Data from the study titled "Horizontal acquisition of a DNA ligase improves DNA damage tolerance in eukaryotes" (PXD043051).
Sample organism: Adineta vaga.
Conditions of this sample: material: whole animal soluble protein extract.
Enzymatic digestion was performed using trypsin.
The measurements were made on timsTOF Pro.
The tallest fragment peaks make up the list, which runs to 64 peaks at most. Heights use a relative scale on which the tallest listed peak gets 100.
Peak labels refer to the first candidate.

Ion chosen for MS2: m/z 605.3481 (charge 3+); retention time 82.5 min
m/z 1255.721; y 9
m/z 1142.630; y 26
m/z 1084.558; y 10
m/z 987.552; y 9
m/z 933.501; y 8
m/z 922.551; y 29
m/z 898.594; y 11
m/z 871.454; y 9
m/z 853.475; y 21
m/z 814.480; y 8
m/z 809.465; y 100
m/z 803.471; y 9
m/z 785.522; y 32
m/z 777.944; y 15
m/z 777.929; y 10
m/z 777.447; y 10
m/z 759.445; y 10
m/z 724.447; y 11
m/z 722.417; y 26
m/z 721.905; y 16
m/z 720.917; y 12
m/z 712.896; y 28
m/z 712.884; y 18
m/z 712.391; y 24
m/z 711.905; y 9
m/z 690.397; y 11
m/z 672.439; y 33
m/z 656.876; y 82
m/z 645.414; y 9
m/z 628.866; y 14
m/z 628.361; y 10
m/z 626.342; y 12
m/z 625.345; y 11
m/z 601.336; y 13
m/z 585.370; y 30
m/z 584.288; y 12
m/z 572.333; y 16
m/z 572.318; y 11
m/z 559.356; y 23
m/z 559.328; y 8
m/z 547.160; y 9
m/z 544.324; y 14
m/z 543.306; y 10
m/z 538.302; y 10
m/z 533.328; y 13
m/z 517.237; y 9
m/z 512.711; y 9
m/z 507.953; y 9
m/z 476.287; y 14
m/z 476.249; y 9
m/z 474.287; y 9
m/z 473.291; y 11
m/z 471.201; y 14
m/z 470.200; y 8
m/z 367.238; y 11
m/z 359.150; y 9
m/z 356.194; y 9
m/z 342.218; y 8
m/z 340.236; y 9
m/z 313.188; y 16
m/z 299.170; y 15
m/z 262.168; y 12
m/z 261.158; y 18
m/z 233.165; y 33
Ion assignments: {"y5": 585.370, "y6 +H": 722.417, "y7 +S": 809.465, "y8 +I": 922.551, "y9++ +Y": 543.306, "y10 +G": 1142.630, "y11 +L": 1255.721, "y11++": 628.361, "y12++ +G": 656.876, "y14++ +LQ": 777.447, "b2 +LF": 261.158, "b5 +LQG": 559.328, "y13-H2O++": 711.905, "b7-NH3": 712.391, "b9-H2O": 987.552, "a2": 233.165, "LQG internal": 299.170, "QGLG internal": 356.194, "y11++ 13C": 628.866, "y14++ 13C": 777.944}
Proposed sequence: LFLQGLGYISHLSIPR (99%)
Molecular formula: C86H136N22O21 | Theoretical neutral mass: 1813.0250 Da | Error: -1.4 ppm | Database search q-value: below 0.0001 | Order not shown by the fragments: L1-F2, L3-Q4, L12-R16
Another precursor seems to contribute: QALILLVTALR [z=2] - b3 313.188, y5 559.356, y6 672.439, y7 785.522